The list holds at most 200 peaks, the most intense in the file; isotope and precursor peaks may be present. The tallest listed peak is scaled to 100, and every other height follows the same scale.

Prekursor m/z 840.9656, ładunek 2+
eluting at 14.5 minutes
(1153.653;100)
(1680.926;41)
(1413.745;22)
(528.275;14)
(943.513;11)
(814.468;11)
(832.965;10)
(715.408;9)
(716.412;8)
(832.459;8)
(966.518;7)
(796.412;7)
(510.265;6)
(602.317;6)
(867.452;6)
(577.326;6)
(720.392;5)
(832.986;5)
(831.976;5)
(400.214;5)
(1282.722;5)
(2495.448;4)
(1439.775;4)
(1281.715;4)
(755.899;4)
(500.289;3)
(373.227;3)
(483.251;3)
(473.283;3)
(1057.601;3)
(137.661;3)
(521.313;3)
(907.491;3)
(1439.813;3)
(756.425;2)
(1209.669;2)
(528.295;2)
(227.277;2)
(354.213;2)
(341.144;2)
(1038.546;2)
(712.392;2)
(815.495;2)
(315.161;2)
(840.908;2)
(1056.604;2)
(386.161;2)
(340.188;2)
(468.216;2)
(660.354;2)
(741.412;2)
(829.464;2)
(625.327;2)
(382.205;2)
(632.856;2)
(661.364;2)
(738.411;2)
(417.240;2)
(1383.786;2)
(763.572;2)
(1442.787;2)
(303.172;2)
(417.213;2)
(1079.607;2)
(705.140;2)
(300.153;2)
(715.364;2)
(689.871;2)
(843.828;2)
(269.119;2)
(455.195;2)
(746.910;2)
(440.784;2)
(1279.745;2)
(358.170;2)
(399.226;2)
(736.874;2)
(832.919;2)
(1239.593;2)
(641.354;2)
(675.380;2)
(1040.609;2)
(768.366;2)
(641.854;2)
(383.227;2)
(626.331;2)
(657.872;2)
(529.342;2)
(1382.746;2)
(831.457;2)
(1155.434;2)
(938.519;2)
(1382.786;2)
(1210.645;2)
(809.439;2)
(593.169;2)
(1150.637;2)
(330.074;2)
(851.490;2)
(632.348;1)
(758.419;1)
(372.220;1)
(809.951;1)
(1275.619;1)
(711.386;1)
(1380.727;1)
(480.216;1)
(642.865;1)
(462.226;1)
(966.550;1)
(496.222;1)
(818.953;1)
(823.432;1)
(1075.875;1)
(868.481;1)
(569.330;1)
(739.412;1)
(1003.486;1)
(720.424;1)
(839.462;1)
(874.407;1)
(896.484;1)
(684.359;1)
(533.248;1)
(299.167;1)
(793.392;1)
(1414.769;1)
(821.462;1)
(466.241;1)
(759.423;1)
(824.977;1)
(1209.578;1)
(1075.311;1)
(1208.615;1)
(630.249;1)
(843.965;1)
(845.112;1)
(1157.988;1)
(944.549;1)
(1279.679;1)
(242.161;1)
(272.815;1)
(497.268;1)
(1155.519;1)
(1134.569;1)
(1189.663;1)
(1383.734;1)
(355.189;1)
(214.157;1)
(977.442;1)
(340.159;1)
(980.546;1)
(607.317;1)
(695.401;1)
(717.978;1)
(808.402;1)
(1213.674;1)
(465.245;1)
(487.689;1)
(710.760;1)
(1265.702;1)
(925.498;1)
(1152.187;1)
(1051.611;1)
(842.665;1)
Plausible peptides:
* [Carbamidomethyl]-LAGTQPLEVLEAVQR: leaning, 70%
Observed mass: 1679.917 Da
Matched peaks: y2 (303.17), y4 (473.28), y5 (602.32), y6 (715.41), y7 (814.47), y8 (943.51), y9 (1056.60), y10 (1153.65), y10²⁺ (577.33), y11 (1281.72), y11²⁺ (641.35), y12 (1382.75), y13 (1439.78), y13²⁺ (720.39), y14²⁺ (755.90), b3 (299.17), b4 (400.21), b5 (528.28), b6 (625.33), b7 (738.41), b8 (867.45), b9 (966.52), b10 (1079.61), b12 (1279.68), y7-NH3²⁺ (399.23), y8-H2O (925.50), y11-H2O²⁺ (632.35), y11-NH3²⁺ (632.86), y13-H2O²⁺ (711.39), y14-H2O²⁺ (746.91), b4-H2O (382.21), b5-H2O (510.27), b6-H2O (607.32), a2 (214.16), a4 (372.22), a8 (839.46), a9 (938.52), a10 (1051.61), precursor-H2O²⁺ (831.98), precursor-NH3²⁺ (832.46), precursor (1680.93), internal EAV (300.15), internal AGTQ (358.17), b6 13C (626.33), y11²⁺ 13C (641.85), y6 13C (716.41), b7 13C (739.41), precursor-NH3²⁺ 13C (832.97), y9 13C (1057.60), y11 13C (1282.72)

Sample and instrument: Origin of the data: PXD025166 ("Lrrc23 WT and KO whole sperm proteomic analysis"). The origin of the sample is Mus musculus. The study asks how loss of LRRC23, a protein needed to stabilise the sperm axoneme, changes the sperm proteome. Whole sperm from Lrrc23 wild-type and knockout mice were compared by label-free proteomics, one run per genotype. Proteins were proteolysed with trypsin. Spectra were acquired on timsTOF Pro.